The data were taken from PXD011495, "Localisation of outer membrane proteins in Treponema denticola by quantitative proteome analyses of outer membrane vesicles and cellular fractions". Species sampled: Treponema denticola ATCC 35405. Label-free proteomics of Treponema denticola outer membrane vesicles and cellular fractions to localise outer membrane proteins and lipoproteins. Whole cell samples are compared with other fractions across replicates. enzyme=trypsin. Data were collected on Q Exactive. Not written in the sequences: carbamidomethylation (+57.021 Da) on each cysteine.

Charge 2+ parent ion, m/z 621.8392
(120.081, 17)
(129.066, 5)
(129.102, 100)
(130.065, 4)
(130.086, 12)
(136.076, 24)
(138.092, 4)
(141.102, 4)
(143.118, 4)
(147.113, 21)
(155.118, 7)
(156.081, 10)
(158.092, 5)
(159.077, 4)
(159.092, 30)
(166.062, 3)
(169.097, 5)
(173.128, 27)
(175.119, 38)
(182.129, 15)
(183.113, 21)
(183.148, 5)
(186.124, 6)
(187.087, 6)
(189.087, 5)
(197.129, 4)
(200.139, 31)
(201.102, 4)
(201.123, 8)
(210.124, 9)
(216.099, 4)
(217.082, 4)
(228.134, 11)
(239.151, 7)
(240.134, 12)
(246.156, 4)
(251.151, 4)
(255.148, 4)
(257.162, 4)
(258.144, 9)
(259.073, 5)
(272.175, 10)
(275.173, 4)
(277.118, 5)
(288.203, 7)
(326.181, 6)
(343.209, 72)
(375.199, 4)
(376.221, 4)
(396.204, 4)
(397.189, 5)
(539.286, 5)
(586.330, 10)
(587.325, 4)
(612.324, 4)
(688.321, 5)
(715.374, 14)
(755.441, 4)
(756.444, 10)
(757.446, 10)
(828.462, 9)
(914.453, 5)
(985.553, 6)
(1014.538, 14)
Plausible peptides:
- TVKFEVYTQK [firm, 99%]
PTMs: none
Chemical formula: C58H91N13O17
Precursor mass error: -1.4 ppm
Explained intensity: 37%
Precursor neutral mass: 1241.664 Da
Labelled peaks:
129.102 → y1-H2O
173.128 → a2
136.076 → Imm-Y
147.113 → y1
183.113 → b2-H2O
120.081 → Imm-F
130.086 → y1-NH3
258.144 → y2-NH3
201.123 → b2
539.286 → y4
914.453 → y7
375.199 → y6-H2O²⁺
257.162 → y2-H2O
376.221 → y3
275.173 → y2
587.325 → b5-H2O